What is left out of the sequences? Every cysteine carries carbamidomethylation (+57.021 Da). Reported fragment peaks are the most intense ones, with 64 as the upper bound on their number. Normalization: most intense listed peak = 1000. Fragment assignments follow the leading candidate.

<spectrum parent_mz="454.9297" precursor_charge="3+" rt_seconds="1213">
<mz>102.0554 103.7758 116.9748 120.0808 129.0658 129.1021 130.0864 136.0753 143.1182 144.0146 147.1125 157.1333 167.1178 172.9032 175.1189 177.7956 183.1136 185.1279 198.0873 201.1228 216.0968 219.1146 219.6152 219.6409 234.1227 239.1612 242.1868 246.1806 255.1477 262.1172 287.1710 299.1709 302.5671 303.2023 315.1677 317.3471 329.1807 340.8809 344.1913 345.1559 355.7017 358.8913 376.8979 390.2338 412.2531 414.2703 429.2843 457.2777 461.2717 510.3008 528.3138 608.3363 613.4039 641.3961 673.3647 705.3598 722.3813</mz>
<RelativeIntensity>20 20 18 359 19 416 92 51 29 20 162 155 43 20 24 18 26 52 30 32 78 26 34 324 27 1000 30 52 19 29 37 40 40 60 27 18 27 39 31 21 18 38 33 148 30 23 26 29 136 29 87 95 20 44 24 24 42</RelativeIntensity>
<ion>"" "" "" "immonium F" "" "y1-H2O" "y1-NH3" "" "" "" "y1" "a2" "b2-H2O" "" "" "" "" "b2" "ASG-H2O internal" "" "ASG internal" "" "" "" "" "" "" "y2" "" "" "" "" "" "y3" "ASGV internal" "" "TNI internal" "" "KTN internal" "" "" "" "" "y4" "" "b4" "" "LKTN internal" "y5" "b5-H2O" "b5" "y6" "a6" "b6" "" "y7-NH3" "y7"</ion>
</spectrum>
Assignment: ALKTNINFASGVK
Reliability: firm
PTMs: none
Chemical formula: C61H103N17O18
Mass error: +0.4 ppm
Bond coverage: 10 of 12
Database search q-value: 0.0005
Measured neutral mass: 1361.767 Da
Order not fixed by the main ion series: A1-L2, K3-T4

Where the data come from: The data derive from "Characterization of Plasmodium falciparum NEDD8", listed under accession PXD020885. The sample originates from Saccharomyces cerevisiae. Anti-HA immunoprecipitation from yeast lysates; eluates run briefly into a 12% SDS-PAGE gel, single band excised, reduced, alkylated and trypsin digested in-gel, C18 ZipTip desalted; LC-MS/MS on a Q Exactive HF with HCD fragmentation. Experimental condition: strain: BY4741; material: anti-HA immunoprecipitate of cell lysate; genotype: rub1 deletion expressing HA-tagged yeast Rub1; treatment: anti-HA immunoprecipitation; medium: YPD; extract: in-gel tryptic digest. Enzyme: trypsin. Fragmentation: HCD; instrument: Q Exactive HF.